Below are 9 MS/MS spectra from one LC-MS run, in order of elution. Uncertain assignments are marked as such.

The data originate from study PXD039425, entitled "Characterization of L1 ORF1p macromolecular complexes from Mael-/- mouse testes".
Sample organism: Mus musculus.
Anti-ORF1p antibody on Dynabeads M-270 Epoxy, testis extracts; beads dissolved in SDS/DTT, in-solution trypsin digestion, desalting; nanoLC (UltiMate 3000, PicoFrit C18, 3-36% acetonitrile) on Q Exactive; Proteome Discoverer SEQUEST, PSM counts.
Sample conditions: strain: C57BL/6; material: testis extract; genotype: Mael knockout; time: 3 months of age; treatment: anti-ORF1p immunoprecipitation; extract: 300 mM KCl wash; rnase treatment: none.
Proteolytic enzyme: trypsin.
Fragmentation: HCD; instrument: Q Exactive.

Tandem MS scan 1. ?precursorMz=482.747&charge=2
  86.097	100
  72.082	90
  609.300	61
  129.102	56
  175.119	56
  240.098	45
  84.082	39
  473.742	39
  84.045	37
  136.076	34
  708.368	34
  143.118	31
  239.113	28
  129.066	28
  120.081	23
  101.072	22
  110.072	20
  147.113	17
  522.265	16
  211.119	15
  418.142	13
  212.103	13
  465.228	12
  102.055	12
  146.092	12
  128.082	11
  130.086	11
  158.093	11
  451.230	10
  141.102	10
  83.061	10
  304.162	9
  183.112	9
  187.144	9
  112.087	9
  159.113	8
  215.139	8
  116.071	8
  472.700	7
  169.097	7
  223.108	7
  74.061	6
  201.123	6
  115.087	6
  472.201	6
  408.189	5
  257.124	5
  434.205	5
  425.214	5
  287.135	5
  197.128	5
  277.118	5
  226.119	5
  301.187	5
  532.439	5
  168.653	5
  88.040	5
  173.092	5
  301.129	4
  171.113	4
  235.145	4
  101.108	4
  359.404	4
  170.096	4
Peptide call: QQVSAFER
P(correct): 99%
Formula: C41H65N13O14
Calculated monoisotopic mass: 963.4774 Da
Bond coverage: 6 of 7
Species: Mus musculus
Measured neutral mass: 963.479 Da
Matched peaks: 175.119: y1 | 304.162: y2 | 451.230: y3 | 522.265: y4 | 609.300: y5 | 708.368: y6 | 257.124: b2 | 158.093: y1-NH3 | 287.135: y2-NH3 | 434.205: y3-NH3 | 239.113: b2-H2O | 240.098: b2-NH3 | 425.214: b4-H2O | 101.072: a1 | 473.742: p-H2O²⁺ | 277.118: internal FE | 72.082: imm. V | 84.045: imm. E-H2O | 102.055: imm. E | 112.087: imm. R-NH3 | 120.081: imm. F

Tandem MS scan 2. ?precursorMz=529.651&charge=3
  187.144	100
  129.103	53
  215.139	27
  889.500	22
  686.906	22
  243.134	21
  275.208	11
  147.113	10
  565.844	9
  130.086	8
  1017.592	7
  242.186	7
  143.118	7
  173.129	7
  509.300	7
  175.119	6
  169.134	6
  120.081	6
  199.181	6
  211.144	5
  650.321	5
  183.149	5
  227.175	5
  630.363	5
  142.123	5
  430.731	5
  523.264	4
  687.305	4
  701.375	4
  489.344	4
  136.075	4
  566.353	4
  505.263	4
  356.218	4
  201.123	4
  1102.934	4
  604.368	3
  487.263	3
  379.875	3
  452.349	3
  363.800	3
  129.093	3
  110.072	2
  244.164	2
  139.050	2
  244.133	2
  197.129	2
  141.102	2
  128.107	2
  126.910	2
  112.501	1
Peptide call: TILELKGEVDTIKK
P(correct): 99%
Formula: C71H127N17O23
Calculated monoisotopic mass: 1585.9291 Da
Bond coverage: 9 of 13
Measured neutral mass: 1585.931 Da
Matched peaks: 147.113: y1 | 275.208: y2 | 489.344: y4 | 604.368: y5 | 889.500: y8 | 1017.592: y9 | 509.300: y9²⁺ | 565.844: y10²⁺ | 630.363: y11²⁺ | 686.906: y12²⁺ | 215.139: b2 | 129.103: y1-H2O | 130.086: y1-NH3 | 197.129: b2-H2O | 187.144: a2 | 199.181: internal IL-CO | 227.175: internal IL | 242.186: internal LK | 243.134: internal LE | 356.218: internal ILE

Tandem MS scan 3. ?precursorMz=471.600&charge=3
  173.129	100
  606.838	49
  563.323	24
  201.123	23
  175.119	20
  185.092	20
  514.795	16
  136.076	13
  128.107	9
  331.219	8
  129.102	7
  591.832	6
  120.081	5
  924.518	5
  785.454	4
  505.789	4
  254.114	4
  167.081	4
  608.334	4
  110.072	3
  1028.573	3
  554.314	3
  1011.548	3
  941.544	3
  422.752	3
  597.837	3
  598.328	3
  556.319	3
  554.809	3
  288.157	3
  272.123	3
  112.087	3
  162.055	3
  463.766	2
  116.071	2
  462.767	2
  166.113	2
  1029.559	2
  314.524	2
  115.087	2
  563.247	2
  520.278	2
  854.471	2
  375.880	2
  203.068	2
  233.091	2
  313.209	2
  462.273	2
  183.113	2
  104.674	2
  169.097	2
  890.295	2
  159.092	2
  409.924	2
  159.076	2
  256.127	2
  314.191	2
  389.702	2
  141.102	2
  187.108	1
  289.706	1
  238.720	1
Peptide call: SISPSPSAILERR
P(correct): 99%
Formula: C60H105N19O20
Calculated monoisotopic mass: 1411.7783 Da
Bond coverage: 7 of 12
Measured neutral mass: 1411.778 Da
Matched peaks: 175.119: y1 | 331.219: y2 | 166.113: y2²⁺ | 422.752: y7²⁺ | 941.544: y8 | 1028.573: y9 | 514.795: y9²⁺ | 563.323: y10²⁺ | 606.838: y11²⁺ | 201.123: b2 | 288.157: b3 | 313.209: y2-H2O | 314.191: y2-NH3 | 556.319: y4-NH3 | 924.518: y8-NH3 | 462.273: y8-H2O²⁺ | 462.767: y8-NH3²⁺ | 1011.548: y9-NH3 | 505.789: y9-H2O²⁺ | 554.314: y10-H2O²⁺ | 554.809: y10-NH3²⁺ | 597.837: y11-H2O²⁺ | 598.328: y11-NH3²⁺ | 183.113: b2-H2O | 173.129: a2 | 159.076: internal SA | 167.081: internal SP-H2O | 185.092: internal SP | 254.114: internal SPS-H2O | 256.127: internal PSA | 272.123: internal SPS | 112.087: imm. R-NH3

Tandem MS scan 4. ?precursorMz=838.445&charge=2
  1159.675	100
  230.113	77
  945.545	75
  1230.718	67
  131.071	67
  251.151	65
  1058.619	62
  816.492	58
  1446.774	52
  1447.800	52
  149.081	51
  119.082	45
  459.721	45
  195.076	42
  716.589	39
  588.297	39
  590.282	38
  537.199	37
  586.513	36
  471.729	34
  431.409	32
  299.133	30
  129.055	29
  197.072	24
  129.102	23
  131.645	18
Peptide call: TQSEATLEIETLGKR
P(correct): 90%
Formula: C70H122N20O27
Calculated monoisotopic mass: 1674.8788 Da
Bond coverage: 6 of 14
Measured neutral mass: 1674.875 Da
Matched peaks: 816.492: y7 | 945.545: y8 | 1058.619: y9 | 1159.675: y10 | 1230.718: y11 | 1446.774: y13 | 230.113: b2 | 299.133: b3-H2O

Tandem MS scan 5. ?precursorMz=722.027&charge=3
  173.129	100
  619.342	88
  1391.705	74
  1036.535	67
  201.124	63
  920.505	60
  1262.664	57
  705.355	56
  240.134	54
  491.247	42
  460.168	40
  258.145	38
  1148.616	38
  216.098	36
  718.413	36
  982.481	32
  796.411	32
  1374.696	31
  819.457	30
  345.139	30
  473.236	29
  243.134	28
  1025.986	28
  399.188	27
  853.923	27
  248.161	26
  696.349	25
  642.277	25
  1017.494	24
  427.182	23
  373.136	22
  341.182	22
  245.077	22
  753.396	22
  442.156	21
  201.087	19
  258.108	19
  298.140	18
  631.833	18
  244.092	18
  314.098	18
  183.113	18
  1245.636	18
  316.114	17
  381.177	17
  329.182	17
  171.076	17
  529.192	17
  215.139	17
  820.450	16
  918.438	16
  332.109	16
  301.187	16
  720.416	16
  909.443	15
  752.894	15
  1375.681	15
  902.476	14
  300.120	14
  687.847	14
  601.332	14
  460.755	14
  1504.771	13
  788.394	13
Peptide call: ISGAEDSIENIDTTVKENTK
P(correct): 99%
Formula: C89H150N24O38
Calculated monoisotopic mass: 2163.0543 Da
Bond coverage: 16 of 19
Measured neutral mass: 2163.059 Da
Matched peaks: 248.161: y2 | 491.247: y4 | 619.342: y5 | 718.413: y6 | 819.457: y7 | 920.505: y8 | 460.755: y8²⁺ | 1148.616: y10 | 1262.664: y11 | 631.833: y11²⁺ | 1391.705: y12 | 696.349: y12²⁺ | 1504.771: y13 | 752.894: y13²⁺ | 796.411: y14²⁺ | 853.923: y15²⁺ | 918.438: y16²⁺ | 982.481: y18²⁺ | 1025.986: y19²⁺ | 201.124: b2 | 258.145: b3 | 329.182: b4 | 473.236: y4-H2O | 601.332: y5-H2O | 1245.636: y11-NH3 | 1374.696: y12-NH3 | 687.847: y12-NH3²⁺ | 909.443: y16-H2O²⁺ | 1017.494: y19-NH3²⁺ | 183.113: b2-H2O | 240.134: b3-H2O | 642.277: b7-H2O | 173.129: a2 | 301.187: a4 | 201.087: internal AE | 215.139: internal IE-CO | 216.098: internal NT | 243.134: internal IE | 244.092: internal EN | 245.077: internal ED | 258.108: internal GAE | 314.098: internal EDS-H2O | 316.114: internal AED | 332.109: internal EDS | 345.139: internal ENT | 373.136: internal GAED | 753.396: y13²⁺ iso1

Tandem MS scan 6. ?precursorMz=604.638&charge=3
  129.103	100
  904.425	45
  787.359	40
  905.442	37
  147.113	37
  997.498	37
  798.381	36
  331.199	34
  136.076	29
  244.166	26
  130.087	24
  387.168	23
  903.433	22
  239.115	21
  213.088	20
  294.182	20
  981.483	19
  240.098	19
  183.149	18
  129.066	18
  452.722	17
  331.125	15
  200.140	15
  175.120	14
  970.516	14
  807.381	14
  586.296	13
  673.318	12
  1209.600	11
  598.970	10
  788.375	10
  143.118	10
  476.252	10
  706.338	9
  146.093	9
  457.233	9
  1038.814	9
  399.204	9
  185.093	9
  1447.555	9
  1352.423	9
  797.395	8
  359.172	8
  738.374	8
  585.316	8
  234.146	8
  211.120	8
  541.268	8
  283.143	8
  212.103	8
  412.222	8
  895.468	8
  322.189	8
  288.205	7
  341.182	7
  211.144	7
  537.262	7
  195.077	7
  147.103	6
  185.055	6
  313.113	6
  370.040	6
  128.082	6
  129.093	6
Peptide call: QQFAKPDPLNSEYFK
P(correct): 99%
Formula: C84H122N20O25
Calculated monoisotopic mass: 1810.8890 Da
Bond coverage: 6 of 14
Species: Mus musculus
Measured neutral mass: 1810.892 Da
Matched peaks: 147.113: y1 | 294.182: y2 | 586.296: y4 | 673.318: y5 | 787.359: y6 | 997.498: y8 | 129.103: y1-H2O | 130.087: y1-NH3 | 239.115: b2-H2O | 240.098: b2-NH3 | 387.168: b3-NH3 | 585.316: b5-H2O | 797.395: b7-H2O | 798.381: b7-NH3 | 399.204: b7-H2O²⁺ | 598.970: p-NH3³⁺ | 313.113: internal NSE-H2O | 331.125: internal NSE | 341.182: internal KPD | 412.222: internal AKPD | 136.076: imm. Y

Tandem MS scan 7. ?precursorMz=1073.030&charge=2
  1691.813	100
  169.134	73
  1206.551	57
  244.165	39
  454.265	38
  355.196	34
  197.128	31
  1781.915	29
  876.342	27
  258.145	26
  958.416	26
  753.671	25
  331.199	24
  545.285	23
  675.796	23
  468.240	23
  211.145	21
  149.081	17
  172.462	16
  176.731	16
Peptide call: SGLPVPSTSISSATAEDDVSPK
P(correct): 90%
Formula: C90H149N23O37
Calculated monoisotopic mass: 2144.0485 Da
Bond coverage: 7 of 21
Species: Mus musculus
Measured neutral mass: 2144.045 Da
Matched peaks: 244.165: y2 | 331.199: y3 | 545.285: y5 | 1206.551: y12 | 1691.813: y17 | 258.145: b3 | 355.196: b4 | 454.265: b5 | 169.134: internal PV-CO | 197.128: internal PV | 211.145: internal LP

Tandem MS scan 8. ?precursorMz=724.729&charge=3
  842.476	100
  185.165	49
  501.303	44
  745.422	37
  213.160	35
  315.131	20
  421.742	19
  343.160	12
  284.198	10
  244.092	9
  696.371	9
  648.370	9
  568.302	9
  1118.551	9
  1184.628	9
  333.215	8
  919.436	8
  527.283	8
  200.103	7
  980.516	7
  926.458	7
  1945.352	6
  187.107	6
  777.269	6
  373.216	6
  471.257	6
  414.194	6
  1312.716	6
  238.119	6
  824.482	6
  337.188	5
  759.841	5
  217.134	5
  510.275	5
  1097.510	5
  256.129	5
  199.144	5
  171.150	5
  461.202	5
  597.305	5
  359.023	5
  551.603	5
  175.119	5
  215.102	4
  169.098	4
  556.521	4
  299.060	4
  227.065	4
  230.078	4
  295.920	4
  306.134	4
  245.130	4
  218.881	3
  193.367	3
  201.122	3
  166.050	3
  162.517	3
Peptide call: VLAQDVYAKDNLPPFPASVK
P(correct): 99%
Formula: C101H158N24O29
Calculated monoisotopic mass: 2171.1627 Da
Bond coverage: 10 of 19
Species: Mus musculus
Measured neutral mass: 2171.165 Da
Matched peaks: 333.215: y3 | 501.303: y5 | 648.370: y6 | 745.422: y7 | 373.216: y7²⁺ | 842.476: y8 | 421.742: y8²⁺ | 1184.628: y11 | 1312.716: y12 | 980.516: y18²⁺ | 213.160: b2 | 284.198: b3 | 527.283: b5 | 185.165: a2 | 169.098: internal PA | 187.107: internal SV | 200.103: internal AQ | 215.102: internal DV | 217.134: internal PF-CO | 230.078: internal DN | 238.119: internal PAS-H2O | 244.092: internal QD | 245.130: internal PF | 256.129: internal PAS | 315.131: internal AQD | 343.160: internal QDV | 471.257: internal KDNL | 597.305: internal PPFPAS

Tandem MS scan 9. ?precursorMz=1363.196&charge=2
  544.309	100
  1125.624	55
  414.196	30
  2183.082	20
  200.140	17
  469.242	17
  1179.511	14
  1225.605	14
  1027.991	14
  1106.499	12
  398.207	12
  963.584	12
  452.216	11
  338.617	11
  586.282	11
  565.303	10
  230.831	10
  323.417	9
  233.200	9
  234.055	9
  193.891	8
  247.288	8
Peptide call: NIADLMTQAGVEELDPENKIPTAQK
P(correct): 60%
Measured neutral mass: 2724.377 Da
Matched peaks: 544.309: y5 | 1125.624: y10 | 414.196: b4 | 1225.605: b12-H2O | 200.140: a2 | 469.242: internal PENK